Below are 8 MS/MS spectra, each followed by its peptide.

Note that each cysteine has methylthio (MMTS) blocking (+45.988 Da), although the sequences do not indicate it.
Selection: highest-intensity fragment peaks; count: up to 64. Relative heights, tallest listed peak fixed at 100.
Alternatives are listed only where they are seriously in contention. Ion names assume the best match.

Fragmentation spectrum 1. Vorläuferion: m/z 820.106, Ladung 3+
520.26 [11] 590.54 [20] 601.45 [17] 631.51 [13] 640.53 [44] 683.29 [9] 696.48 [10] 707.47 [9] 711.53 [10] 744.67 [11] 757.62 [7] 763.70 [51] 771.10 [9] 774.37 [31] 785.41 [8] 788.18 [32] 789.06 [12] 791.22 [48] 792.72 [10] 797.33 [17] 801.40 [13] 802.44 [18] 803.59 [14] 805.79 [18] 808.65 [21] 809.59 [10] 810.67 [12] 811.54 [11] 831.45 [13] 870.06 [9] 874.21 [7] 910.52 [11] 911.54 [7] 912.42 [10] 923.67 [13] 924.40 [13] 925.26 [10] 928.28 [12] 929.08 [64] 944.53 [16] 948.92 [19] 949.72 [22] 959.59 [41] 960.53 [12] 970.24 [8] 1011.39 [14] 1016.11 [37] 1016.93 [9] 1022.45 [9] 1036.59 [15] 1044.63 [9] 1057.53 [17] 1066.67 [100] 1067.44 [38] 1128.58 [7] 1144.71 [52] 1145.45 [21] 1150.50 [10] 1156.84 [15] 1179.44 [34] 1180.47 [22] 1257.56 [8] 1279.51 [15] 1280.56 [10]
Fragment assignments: 520.26 is y(4); 683.29 is y(5); 797.33 is y(6); 910.52 is y(7); 1011.39 is y(8); 1179.44 is y(10); 590.54 is y(10)^2; 959.59 is y(16)^2; 1016.11 is y(17)^2; 1066.67 is y(18)^2; 744.67 is y(19)^3; 1144.71 is y(20)^2; 763.70 is y(20)^3; 801.40 is y(21)^3; 1128.58 is b(11); 1279.51 is b(12); 640.53 is b(12)^2; 831.45 is b(16)^2; 970.24 is b(18)^2; 1156.84 is b(21)^2; 757.62 is y(20)-H2O^3; 631.51 is b(12)-H2O^2; 911.54 is y(7) isotope; 1180.47 is y(10) isotope; 1280.56 is b(12) isotope
First choice: GLGVTLAQIFKEPATINYPFEK with a sodium ion in place of a proton (+21.982 Da); the site is not settled (strong)
Protein: 4Fe-4S ferredoxin-type domain-containing protein (BEMITA_LOCUS7924, A0A9P0AEI8)
Residues: 65-86

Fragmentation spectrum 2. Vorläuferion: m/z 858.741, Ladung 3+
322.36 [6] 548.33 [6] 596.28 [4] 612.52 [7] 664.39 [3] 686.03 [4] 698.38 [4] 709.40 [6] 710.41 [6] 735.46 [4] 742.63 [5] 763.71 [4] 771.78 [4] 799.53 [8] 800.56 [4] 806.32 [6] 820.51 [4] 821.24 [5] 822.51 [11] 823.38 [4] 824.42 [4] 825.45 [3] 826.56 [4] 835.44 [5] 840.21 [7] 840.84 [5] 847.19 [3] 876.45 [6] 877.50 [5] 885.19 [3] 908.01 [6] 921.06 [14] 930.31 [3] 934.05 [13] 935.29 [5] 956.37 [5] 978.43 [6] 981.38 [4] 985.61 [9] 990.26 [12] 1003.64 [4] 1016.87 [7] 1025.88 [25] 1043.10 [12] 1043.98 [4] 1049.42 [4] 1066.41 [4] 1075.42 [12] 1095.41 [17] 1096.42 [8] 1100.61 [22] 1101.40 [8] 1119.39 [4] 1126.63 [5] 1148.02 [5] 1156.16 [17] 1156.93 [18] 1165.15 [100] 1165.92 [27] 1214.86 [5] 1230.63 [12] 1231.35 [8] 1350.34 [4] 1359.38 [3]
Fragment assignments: 322.36 is y(2); 835.44 is y(7); 1095.41 is y(9); 612.52 is y(10)^2; 686.03 is y(11)^2; 742.63 is y(12)^2; 921.06 is y(15)^2; 985.61 is y(16)^2; 1043.10 is y(17)^2; 1100.61 is y(18)^2; 1165.15 is y(19)^2; 1230.63 is y(20)^2; 1126.63 is b(19)^2; 1156.16 is y(19)-H2O^2; 1096.42 is y(9) isotope
First choice: LMEDDEIEDLFKPYGDILDFR with an M+1 precursor (very strong)
Matched intensity: 43%
Protein: RRM domain-containing protein (BEMITA_LOCUS2738, A0A9P0A338)
Residues: 21-41

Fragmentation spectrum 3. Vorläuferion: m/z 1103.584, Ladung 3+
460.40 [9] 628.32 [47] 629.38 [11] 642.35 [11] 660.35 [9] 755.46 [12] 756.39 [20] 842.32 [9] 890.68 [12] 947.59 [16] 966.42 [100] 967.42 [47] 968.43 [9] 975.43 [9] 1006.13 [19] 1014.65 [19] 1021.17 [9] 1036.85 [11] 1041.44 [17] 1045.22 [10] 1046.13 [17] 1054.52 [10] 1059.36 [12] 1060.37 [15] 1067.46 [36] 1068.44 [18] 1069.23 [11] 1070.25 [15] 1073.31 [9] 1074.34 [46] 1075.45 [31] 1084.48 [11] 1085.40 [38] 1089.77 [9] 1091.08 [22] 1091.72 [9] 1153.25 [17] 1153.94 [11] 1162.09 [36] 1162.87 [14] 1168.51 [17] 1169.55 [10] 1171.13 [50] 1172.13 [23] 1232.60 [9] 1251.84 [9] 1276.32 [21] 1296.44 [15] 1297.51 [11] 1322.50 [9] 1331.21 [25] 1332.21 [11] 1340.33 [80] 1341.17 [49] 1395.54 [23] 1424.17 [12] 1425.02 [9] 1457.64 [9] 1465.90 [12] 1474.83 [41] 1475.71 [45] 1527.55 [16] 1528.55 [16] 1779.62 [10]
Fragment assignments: 628.32 is y(6); 756.39 is y(7); 966.42 is y(9); 1067.46 is y(10); 1168.51 is y(11); 1296.44 is y(12); 1395.54 is y(13); 842.32 is y(16)^2; 890.68 is y(17)^2; 975.43 is b(10); 1074.34 is b(11); 1527.55 is b(16); 1006.13 is b(21)^2; 1070.25 is b(22)^2; 1171.13 is b(24)^2; 1276.32 is b(26)^2; 1340.33 is b(27)^2; 1424.17 is b(29)^2; 1474.83 is b(30)^2; 755.46 is b(16)-H2O^2; 947.59 is b(20)-H2O^2; 1162.09 is b(24)-H2O^2; 1331.21 is b(27)-H2O^2; 1465.90 is b(30)-H2O^2; 629.38 is y(6) isotope; 967.42 is y(9) isotope; 1075.45 is b(11) isotope; 1169.55 is y(11) isotope; 1297.51 is y(12) isotope; 1528.55 is b(16) isotope
First choice: VSSSGSSHVFVPLATAPSTVVQTTPIQPATPSR with an M+2 precursor (strong)
Matched intensity: 62%
Protein: RanBD1 domain-containing protein (BEMITA_LOCUS1281, A0A9P0C9I9)
Residues: 236-268

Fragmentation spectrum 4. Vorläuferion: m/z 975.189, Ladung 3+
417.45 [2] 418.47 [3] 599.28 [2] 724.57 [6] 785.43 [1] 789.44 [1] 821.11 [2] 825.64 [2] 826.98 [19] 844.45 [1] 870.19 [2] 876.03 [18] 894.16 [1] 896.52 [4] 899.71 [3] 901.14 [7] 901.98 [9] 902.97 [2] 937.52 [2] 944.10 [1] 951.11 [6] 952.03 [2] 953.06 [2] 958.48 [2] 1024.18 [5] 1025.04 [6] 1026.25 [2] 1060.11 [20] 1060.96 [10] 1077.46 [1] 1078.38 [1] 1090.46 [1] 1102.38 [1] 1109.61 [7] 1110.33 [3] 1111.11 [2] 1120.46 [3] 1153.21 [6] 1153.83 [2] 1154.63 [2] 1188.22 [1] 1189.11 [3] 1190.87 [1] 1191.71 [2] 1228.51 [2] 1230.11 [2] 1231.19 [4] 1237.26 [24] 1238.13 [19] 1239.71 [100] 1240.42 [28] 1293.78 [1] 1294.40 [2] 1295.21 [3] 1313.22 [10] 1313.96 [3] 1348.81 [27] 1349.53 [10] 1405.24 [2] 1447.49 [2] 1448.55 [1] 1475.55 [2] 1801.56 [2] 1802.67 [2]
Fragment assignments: 724.57 is y(13)^2; 896.52 is y(16)^2; 953.06 is y(17)^2; 1239.71 is y(22)^2; 826.98 is y(22)^3; 1313.22 is y(23)^2; 876.03 is y(23)^3; 1348.81 is y(24)^2; 899.71 is y(24)^3
First choice: ILAFPSNQFLSQEPGTNAEILEFTKK with an M+1 precursor (strong)
Matched intensity: 44%
Protein: Glutathione peroxidase (PHGPX2, A0A0U1XNR8)
Residues: 88-113

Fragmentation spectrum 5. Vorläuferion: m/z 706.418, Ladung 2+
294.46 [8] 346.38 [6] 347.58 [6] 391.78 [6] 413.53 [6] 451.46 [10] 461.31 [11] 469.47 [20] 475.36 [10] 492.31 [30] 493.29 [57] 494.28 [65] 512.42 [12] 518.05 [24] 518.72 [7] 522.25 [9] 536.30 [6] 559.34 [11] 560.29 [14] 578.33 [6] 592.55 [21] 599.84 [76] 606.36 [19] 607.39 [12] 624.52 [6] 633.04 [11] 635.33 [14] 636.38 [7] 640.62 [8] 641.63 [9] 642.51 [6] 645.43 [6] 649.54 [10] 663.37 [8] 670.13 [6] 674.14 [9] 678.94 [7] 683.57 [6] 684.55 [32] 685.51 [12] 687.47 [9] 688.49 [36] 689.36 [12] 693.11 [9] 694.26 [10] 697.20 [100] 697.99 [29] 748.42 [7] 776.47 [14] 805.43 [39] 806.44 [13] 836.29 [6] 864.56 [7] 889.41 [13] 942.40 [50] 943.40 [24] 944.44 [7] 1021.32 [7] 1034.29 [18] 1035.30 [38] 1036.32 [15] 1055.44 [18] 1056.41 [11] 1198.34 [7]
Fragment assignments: 522.25 is y(4); 635.33 is y(5); 805.43 is y(7); 942.40 is y(8); 1055.44 is y(9); 592.55 is y(10)^2; 649.54 is y(11)^2; 469.47 is b(4); 606.36 is b(5); 663.37 is b(6); 776.47 is b(7); 889.41 is b(8); 559.34 is b(10)^2; 633.04 is b(11)^2; 451.46 is b(4)-H2O; 645.43 is b(6)-H2O; 578.33 is a(5); 697.20 is parent-H2O^2; 636.38 is y(5) isotope; 806.44 is y(7) isotope; 943.40 is y(8) isotope; 1056.41 is y(9) isotope
First choice: LNKLHGIINNFK with an M+1 precursor (very strong)
Matched intensity: 39%
Protein: Oligomycin sensitivity conferral protein (BEMITA_LOCUS4477, A0A9P0A8A5)
Residues: 114-125

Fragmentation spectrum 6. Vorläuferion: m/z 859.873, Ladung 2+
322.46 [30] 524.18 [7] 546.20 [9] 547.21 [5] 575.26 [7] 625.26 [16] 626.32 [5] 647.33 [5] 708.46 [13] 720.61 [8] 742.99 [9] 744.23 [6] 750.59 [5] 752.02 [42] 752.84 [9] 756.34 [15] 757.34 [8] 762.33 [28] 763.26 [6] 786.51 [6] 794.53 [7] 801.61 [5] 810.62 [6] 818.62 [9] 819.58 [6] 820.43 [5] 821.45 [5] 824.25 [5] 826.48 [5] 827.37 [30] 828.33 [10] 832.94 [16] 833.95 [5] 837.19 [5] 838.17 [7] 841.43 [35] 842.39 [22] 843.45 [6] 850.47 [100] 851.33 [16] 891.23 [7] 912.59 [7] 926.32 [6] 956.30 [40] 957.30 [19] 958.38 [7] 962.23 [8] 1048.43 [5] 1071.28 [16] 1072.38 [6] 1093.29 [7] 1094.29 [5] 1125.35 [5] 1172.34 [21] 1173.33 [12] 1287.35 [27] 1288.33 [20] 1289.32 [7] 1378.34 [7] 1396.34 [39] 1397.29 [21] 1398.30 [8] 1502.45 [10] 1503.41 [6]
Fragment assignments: 524.18 is y(4); 625.26 is y(5); 756.34 is y(6); 827.37 is y(7); 956.30 is y(8); 1071.28 is y(9); 1172.34 is y(10); 1287.35 is y(11); 708.46 is y(12)^2; 1502.45 is y(13); 752.02 is y(13)^2; 546.20 is b(5); 647.33 is b(6); 762.33 is b(7); 891.23 is b(8); 962.23 is b(9); 1093.29 is b(10); 1396.34 is b(13); 742.99 is y(13)-H2O^2; 1378.34 is b(13)-H2O; 850.47 is parent-H2O^2; 626.32 is y(5) isotope; 757.34 is y(6) isotope; 763.26 is b(7) isotope; 828.33 is y(7) isotope; 957.30 is y(8) isotope; 1072.38 is y(9) isotope; 1094.29 is b(10) isotope; 1173.33 is y(10) isotope; 1288.33 is y(11) isotope; 1397.29 is b(13) isotope; 1503.41 is y(13) isotope
First choice: SQSKDTDEAMTSDFR with an M+1 precursor (very strong)
Matched intensity: 67%
Protein: PCI domain-containing protein (BEMITA_LOCUS9166, A0A9P0AFF8)
Residues: 250-264

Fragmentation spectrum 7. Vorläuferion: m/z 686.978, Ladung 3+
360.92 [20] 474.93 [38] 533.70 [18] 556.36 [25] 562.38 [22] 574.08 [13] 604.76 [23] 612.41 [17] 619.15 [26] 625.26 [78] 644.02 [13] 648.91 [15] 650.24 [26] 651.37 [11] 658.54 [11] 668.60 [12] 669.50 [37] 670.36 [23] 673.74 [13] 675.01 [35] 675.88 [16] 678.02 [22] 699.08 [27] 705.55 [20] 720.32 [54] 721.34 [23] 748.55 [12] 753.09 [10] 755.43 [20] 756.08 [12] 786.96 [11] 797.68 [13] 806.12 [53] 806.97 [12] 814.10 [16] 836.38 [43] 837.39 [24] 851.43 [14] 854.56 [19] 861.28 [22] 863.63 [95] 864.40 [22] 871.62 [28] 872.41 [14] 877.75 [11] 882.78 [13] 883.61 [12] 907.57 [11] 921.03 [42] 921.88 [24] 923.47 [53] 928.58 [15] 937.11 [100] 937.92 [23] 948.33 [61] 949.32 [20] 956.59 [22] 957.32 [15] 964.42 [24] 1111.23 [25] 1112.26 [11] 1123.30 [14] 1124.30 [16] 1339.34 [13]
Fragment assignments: 650.24 is y(6); 836.38 is y(8); 668.60 is y(14)^2; 964.42 is y(19)^2; 533.70 is b(10)^2; 1123.30 is b(11); 562.38 is b(11)^2; 669.50 is b(13)^2; 748.55 is b(15)^2; 871.62 is b(17)^2; 921.03 is b(18)^2; 956.59 is b(19)^2; 651.37 is y(6) isotope; 837.39 is y(8) isotope
First choice: MPCMTIASNAGVDASM[Oxidation]VVAK with an M+1 precursor (strong)
Matched intensity: 21%
Protein: Heat shock protein 60 (BEMITA_LOCUS8461, A0A7S5HG04)
Residues: 472-491

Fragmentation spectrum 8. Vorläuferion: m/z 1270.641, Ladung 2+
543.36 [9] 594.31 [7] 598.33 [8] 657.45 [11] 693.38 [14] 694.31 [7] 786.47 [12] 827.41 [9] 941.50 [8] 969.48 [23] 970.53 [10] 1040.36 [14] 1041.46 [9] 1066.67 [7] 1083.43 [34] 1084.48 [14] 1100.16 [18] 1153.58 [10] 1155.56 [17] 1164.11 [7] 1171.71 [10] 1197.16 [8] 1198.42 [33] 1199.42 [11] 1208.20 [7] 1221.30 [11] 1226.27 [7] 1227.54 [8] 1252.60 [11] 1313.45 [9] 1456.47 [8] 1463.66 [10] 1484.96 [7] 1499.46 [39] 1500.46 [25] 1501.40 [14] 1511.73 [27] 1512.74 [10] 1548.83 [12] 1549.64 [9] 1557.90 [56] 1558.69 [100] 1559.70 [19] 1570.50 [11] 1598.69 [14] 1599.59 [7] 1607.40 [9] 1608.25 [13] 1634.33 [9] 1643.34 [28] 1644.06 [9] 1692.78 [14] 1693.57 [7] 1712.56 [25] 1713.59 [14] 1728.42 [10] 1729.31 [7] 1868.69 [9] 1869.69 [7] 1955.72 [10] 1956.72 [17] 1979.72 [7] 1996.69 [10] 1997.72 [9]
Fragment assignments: 543.36 is y(5); 969.48 is y(9); 1083.43 is y(10); 1198.42 is y(11); 1313.45 is y(12); 1499.46 is y(14); 1598.69 is y(15); 1712.56 is y(16); 1868.69 is y(18); 1955.72 is y(19); 1100.16 is y(21)^2; 1164.11 is y(22)^2; 827.41 is b(8); 941.50 is b(9); 1040.36 is b(10); 1226.27 is b(12); 1456.47 is b(14); 1570.50 is b(15); 1996.69 is b(19); 1153.58 is b(22)^2; 1197.16 is b(23)^2; 1066.67 is y(10)-NH3; 1208.20 is b(12)-H2O; 1979.72 is b(19)-NH3; 657.45 is y(12)^2 or y(6); 970.53 is y(9) isotope; 1041.46 is b(10) isotope; 1084.48 is y(10) isotope; 1199.42 is y(11) isotope; 1500.46 is y(14) isotope; 1599.59 is y(15) isotope; 1713.59 is y(16) isotope; 1869.69 is y(18) isotope; 1997.72 is b(19) isotope
First choice: VIQGWSGVNVGEDDNPSKNPVLSK with an M+1 precursor (very strong)
Matched intensity: 48%
Protein: UTP--glucose-1-phosphate uridylyltransferase (A0A7S5LK73)
Residues: 2-25

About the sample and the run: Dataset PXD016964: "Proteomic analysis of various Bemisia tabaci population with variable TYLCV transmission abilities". Source species: Bemisia tabaci. Sample conditions: material: whole adult insects; medium: cotton seedlings. Peptides were produced with trypsin as the protease. MS used: LTQ Orbitrap Velos. Fragment tolerance: 0.5 m/z.